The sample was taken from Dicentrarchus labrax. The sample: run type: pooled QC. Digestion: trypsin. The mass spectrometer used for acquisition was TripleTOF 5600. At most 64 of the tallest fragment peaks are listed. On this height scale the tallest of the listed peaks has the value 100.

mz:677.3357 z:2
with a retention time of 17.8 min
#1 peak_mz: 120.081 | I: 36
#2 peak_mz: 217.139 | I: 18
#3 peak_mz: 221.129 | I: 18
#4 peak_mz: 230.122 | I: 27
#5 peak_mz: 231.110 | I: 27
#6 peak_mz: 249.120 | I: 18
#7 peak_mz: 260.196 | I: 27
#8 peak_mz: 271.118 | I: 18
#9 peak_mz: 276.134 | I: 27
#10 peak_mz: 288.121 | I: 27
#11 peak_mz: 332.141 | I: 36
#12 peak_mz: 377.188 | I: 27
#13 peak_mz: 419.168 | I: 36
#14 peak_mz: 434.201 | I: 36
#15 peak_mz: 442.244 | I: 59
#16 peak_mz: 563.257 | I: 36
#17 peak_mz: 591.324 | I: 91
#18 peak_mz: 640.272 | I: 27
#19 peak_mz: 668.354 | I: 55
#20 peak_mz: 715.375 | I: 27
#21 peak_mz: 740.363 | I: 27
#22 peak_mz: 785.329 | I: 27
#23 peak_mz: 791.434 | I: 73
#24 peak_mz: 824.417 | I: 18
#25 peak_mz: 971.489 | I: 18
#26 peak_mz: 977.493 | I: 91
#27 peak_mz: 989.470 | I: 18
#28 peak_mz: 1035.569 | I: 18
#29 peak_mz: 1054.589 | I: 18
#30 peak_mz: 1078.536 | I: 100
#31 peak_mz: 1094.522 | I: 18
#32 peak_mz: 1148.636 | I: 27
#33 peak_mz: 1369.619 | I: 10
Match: GAFTGEISPSM[Oxidation]IK
Probability: 99%
Mods: oxidation on M11
Monoisotopic mass: 1352.6646 Da
Bonds covered: 6 of 12
From protein: Triosephosphate isomerase (tpi1a, A0A8C4I7E3)
Protein's organism: Dicentrarchus labrax
Order not fixed by the main ion series: G1-F3, I7-S8, P9-M11, I12-K13
Marked peaks:
mz,ion
260.196,y2 +IK
591.324,y5 +PSM[Oxidation]
791.434,y7 +IS
977.493,y9 +GE
1078.536,y10 +T
276.134,b3 +GAF
377.188,b4 +T
434.201,b5 +G
563.257,b6 +E
288.121,int(TGE)
120.081,F immonium